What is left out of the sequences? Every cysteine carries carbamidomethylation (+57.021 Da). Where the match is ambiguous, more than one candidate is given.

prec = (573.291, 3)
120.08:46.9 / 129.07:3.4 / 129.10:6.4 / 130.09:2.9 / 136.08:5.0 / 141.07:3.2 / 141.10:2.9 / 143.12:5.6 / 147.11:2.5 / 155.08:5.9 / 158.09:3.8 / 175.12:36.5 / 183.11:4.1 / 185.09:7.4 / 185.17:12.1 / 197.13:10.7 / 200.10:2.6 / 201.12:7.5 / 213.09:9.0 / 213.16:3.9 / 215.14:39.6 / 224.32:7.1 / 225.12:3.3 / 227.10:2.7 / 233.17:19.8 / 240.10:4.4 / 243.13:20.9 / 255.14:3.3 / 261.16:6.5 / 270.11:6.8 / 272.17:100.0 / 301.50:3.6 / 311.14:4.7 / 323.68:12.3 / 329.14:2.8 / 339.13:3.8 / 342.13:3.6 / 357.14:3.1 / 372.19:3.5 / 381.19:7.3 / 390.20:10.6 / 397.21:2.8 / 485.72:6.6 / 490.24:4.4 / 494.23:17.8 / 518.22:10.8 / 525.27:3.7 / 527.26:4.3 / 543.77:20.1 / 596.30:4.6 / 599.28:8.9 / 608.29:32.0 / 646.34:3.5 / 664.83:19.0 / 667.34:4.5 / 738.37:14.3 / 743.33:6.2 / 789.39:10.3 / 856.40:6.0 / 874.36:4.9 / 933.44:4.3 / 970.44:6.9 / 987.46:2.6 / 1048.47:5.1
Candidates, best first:
#1 ELFIEVPEDRWER - 99%
Formula: C78H116N20O24
Theoretical neutral mass: 1716.8471 Da
Explained intensity: 56%
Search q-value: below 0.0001
Order taken from the database: E1-L2, P7-E8, W11-E12
Peak annotations:
175.12 → y1
490.24 → y3
646.34 → y4
323.68 → y4++
381.19 → y5++
987.46 → y7
494.23 → y7++
543.77 → y8++
608.29 → y9++
664.83 → y10++
738.37 → y11++
243.13 → b2
390.20 → b3
158.09 → y1-NH3
970.44 → y7-NH3
485.72 → y7-NH3++
599.28 → y9-H2O++
225.12 → b2-H2O
372.19 → b3-H2O
215.14 → a2
197.13 → internal-VP
227.10 → internal-PE
233.17 → internal-LF-CO
261.16 → internal-LF
342.13 → internal-PED
120.08 → Imm-F

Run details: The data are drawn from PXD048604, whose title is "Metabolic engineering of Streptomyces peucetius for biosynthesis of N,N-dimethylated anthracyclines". The sample was prepared from Streptomyces peucetius subsp. caesius. Cleaved with trypsin. Recorded with HCD fragmentation (instrument: Q Exactive HF).